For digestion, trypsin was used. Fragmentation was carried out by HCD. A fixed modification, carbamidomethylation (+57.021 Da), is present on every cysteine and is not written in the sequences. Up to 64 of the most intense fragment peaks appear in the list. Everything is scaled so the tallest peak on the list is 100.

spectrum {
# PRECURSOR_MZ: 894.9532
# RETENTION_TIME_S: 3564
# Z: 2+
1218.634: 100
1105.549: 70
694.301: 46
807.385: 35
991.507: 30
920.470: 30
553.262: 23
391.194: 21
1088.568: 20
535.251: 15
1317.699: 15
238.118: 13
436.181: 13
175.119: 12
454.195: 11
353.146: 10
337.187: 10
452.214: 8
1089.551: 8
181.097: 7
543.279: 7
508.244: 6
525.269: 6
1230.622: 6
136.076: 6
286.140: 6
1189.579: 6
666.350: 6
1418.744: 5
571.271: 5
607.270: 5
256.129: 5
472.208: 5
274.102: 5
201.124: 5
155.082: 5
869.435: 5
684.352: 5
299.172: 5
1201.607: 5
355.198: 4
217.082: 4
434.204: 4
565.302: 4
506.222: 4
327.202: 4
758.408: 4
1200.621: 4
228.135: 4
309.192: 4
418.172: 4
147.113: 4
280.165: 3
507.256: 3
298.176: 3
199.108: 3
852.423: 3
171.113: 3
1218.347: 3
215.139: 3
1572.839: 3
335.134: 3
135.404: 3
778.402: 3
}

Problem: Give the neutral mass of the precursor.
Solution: The value is 1787.892 Da, the product of (m/z − 1.00728) and 2.

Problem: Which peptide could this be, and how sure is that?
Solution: TDGPTVINALISTDSER
Match confidence: 0.99

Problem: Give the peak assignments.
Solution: int GP (155.082), int PT-CO (171.113), y1 (175.119), int PT-H2O (181.097), int PT (199.108), int TV (201.124), b2 (217.082), int IN (228.135), int GPT-H2O (238.118), int GPT (256.129), b3 (274.102), int PTV-H2O (280.165), int PTV (298.176), int INA (299.172), int VIN (327.202), b4-H2O (353.146), int GPTV (355.198), y3 (391.194), b5-H2O (454.195), b5 (472.208), y4 (506.222), a6 (543.279), b6-H2O (553.262), b6 (571.271), y5 (607.270), b7-H2O (666.350), b7 (684.352), y6 (694.301), y14++ (758.408), y15-NH3++ (778.402), y7 (807.385), b9 (869.435), y8 (920.470), y9 (991.507), y10 (1105.549), y11-H2O (1200.621), y11-NH3 (1201.607), y11 (1218.634), y12 (1317.699), y13 (1418.744), y15 (1572.839)

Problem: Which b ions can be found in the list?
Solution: b2, b3, b5, b6, b7 and b9.

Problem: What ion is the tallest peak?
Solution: m/z 1218.634 is identified as y11, representing the last 11 residues (INALISTDSER), charge 1+.

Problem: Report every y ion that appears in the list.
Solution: y1, y3, y4, y5, y6, y7, y8, y9, y10, y11, y12, y13, y14 and y15.

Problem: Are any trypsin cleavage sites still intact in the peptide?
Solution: No.